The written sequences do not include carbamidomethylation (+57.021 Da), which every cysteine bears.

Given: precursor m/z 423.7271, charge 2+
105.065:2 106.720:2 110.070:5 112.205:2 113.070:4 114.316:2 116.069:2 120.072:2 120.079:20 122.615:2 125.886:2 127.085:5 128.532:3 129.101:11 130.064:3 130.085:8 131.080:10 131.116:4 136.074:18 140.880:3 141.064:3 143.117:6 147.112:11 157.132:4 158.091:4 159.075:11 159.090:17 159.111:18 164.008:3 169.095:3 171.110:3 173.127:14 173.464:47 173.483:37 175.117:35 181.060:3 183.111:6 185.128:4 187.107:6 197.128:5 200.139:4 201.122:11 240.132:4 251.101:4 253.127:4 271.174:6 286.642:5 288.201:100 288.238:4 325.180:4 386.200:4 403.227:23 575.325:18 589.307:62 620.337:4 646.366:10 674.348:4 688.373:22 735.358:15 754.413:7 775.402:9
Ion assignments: 175.117 is y(1); 288.201 is y(2); 403.227 is y(3); 589.307 is y(4); 688.373 is y(5); 775.402 is y(6); 159.075 is b(2); 158.091 is y(1)-NH3; 271.174 is y(2)-NH3; 386.200 is y(3)-NH3; 286.642 is y(4)-NH3++; 141.064 is b(2)-H2O; 240.132 is b(3)-H2O; 131.080 is a(2); 159.111 is int. SV-CO; 169.095 is int. SV-H2O; 187.107 is int. SV; 159.090 is imm. W
Putative peptide: ASVWDLR, probability 0.99
Molecular formula: C38H59N11O11 | Calculated mass: 845.4396 Da | Neutral mass: 845.440 Da

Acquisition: Organism: Labeo rohita. The sample: material: intestine tissue; treatment: vehicle (PBS injection); time: 48 hours post infection. The digestion used trypsin. MS2 spectra: HCD, acquired on Orbitrap Fusion.